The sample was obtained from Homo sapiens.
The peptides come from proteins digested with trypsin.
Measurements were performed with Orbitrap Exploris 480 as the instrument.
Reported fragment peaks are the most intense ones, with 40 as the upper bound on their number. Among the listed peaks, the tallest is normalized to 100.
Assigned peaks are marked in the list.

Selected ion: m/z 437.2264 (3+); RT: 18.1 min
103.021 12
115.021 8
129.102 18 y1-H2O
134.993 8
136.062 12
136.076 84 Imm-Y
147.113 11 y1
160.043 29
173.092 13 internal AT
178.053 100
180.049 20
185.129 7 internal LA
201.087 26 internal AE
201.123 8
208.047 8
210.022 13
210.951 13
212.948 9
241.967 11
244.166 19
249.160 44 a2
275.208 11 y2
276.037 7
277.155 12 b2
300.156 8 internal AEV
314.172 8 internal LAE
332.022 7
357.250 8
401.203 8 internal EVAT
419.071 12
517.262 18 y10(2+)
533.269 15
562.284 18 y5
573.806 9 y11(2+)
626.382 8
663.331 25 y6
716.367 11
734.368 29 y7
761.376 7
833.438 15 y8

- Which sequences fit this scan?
  YLAEVATGDDKK, very strong

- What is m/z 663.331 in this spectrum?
  The peak at m/z 663.331 is y6: the last 6 residues (TGDDKK), charge 1+.

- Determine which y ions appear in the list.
  y1, y2, y5, y6, y7, y8, y10 and y11.